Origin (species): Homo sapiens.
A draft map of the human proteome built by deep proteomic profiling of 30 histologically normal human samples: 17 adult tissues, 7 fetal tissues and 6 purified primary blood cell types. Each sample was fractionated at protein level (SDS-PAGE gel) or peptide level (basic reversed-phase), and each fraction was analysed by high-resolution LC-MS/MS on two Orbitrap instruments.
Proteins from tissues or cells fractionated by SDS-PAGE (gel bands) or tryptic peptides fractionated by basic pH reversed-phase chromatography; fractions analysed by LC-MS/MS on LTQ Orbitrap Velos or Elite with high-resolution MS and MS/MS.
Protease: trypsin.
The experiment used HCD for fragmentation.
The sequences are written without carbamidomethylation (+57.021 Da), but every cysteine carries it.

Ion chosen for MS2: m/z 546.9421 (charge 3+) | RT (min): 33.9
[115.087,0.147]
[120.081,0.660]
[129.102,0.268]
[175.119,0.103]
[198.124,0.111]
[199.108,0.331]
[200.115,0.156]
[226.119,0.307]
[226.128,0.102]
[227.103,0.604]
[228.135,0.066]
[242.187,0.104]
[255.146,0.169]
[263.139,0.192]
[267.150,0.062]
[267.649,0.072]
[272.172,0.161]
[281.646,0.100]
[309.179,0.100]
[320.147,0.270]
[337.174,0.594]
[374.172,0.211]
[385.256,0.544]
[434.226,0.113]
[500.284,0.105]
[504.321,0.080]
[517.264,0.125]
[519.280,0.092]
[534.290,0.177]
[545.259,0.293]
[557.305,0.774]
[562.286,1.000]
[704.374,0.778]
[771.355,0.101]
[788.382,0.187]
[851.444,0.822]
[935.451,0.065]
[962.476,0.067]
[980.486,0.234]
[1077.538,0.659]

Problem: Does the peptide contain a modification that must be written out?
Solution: Yes, it has carbamylation on the N-terminus.

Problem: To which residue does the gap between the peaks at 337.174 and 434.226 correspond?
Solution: Peak-to-peak difference 97.052; matches proline (P), residue mass 97.053.

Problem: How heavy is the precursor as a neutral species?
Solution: It is 1637.804 Da, since (m/z − 1.00728) × 3 gives that value.

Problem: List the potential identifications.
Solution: [+43.0058]-RHPQPEFFGDLPR (confidence 99%)

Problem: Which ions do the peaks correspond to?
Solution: 175.119 = y1 +R, 272.172 = y2 +P, 385.256 = y3 +L, 500.284 = y4 +D, 557.305 = y5 +G, 704.374 = y6 +F, 851.444 = y7 +F, 980.486 = y8 +E, 1077.538 = y9 +P, 200.115 = b1 +[+43.0058]-R, 337.174 = b2 +H, 434.226 = b3 +P, 562.286 = b4 +Q, 281.646 = b4++, 788.382 = b6 +PE, 935.451 = b7 +F, 255.146 = y2-NH3, 962.476 = y8-H2O, 320.147 = b2-NH3, 545.259 = b4-NH3, 771.355 = b6-NH3, 309.179 = a2, 534.290 = a4, 198.124 = internal PQ-CO, 199.108 = internal PE-CO, 226.119 = internal PQ, 227.103 = internal PE, 374.172 = internal PEF, 120.081 = imm F